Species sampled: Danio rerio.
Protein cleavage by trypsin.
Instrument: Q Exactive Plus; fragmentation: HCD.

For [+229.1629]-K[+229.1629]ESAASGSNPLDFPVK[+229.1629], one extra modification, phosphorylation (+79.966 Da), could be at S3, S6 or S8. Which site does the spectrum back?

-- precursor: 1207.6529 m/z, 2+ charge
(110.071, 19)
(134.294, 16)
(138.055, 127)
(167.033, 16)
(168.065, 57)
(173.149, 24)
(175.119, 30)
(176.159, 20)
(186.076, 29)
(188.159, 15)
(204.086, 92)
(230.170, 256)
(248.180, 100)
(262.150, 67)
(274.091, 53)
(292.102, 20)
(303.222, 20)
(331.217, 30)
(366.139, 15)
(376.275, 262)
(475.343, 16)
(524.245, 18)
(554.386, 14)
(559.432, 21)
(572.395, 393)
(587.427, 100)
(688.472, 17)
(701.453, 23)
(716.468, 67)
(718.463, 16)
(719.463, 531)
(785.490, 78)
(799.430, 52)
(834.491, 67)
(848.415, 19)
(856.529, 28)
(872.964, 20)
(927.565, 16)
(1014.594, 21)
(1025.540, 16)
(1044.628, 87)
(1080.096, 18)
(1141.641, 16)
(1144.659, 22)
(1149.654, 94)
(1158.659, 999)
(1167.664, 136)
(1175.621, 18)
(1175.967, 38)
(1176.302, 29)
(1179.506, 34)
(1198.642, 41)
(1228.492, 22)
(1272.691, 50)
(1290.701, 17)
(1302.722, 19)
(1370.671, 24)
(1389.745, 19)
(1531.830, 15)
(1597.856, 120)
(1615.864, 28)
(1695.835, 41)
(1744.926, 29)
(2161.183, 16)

With the modification at S3, the peptide reads [+229.1629]-K[+229.1629]ES[+79.9663]AASGSNPLDFPVK[+229.1629]. There is a fit between b5+ at 1025.540, y11+ at 1389.745 and y13+ at 1531.830 and S3, and none between b5+ at 1025.540, y11+ at 1389.745 and y13+ at 1531.830 and S6. What is seen for b5+ at 1025.540, y10+ at 1302.722 and y11+ at 1389.745 fits S3 and does not fit S8.

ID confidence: almost certain
Ion assignments: y8+ 1158.66; y4+ 719.46; y3+ 572.40; y1+ 376.28; whole tag 230.17; b12-H3PO4+ 1597.86; b1+ 587.43; y7+ 1044.63; b3-H3PO4+ 785.49; b2+ 716.47; y5+ 834.49; b12-H3PO4++ 799.43; b9-H3PO4+ 1272.69; p-H2O++ 1198.64; b12+ 1695.84; b13-H3PO4+ 1744.93; b4-H3PO4+ 856.53; b9+ 1370.67; y4-H2O+ 701.45; b6-H3PO4+ 1014.59; a1+ 559.43; b13-H3PO4++ 872.96; b12++ 848.42; y11+ 1389.75; y10+ 1302.72; a2+ 688.47; b5-H3PO4+ 927.57; b5+ 1025.54; y2+ 475.34; y8-NH3+ 1141.64; y13+ 1531.83; y3-H2O+ 554.39